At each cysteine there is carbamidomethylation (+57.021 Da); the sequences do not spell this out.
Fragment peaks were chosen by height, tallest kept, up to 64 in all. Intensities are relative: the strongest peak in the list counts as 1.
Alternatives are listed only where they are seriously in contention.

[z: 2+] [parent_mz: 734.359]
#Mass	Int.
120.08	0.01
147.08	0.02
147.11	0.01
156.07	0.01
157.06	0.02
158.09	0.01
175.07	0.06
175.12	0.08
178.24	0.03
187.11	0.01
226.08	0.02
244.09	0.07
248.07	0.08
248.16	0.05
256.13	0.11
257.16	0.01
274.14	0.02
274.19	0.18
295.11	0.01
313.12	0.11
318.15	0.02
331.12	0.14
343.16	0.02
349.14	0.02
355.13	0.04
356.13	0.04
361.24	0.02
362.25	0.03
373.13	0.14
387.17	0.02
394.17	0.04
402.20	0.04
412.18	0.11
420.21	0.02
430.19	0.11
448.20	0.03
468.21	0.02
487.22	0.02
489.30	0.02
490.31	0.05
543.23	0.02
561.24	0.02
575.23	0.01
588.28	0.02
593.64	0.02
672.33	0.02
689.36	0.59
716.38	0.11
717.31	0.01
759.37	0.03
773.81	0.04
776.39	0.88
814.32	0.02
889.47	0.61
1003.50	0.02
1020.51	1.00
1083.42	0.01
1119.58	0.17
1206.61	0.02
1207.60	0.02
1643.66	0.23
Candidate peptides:
  SSSSVMLSPTSQTR, probability 99%
Modified residues: none
Molecular formula: C58H102N18O24S
Theoretical neutral mass: 1466.7035 Da
Share of listed intensity explained: 71%
Protein match: Uncharacterized protein LOC113494676 isoform X1 (LOC113494676, A0A7E5VKP1)
Protein's organism: Trichoplusia ni
Observed mass: 1466.703 Da
Order not fixed by the main ion series: P9-T13
Matched peaks: 147.08 (a(2)), 157.06 (b(2)-18), 158.09 (y(1)-17), 175.07 (b(2)), 175.12 (y(1)), 187.11 (int(SV)), 244.09 (b(3)-18), 256.13 (int(SSV-18)), 274.14 (int(SSV)), 318.15 (int(SVM)), 331.12 (b(4)-18), 349.14 (b(4)), 430.19 (b(5)-18), 448.20 (b(5)), 561.24 (b(6)-18), 672.33 (y(6)-17), 689.36 (y(6)), 759.37 (y(7)-17), 776.39 (y(7)), 889.47 (y(8)), 1003.50 (y(9)-17), 1020.51 (y(9)), 1119.58 (y(10)), 1206.61 (y(11))

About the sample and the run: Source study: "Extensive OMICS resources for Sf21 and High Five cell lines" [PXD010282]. Organisms in this study: Spodoptera frugiperda and Trichoplusia ni. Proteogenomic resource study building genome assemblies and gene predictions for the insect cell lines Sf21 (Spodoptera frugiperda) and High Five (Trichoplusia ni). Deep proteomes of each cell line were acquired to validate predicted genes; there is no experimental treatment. Proteolysis was carried out with trypsin. Charge deconvolution was applied to those fragments whose charge was readable.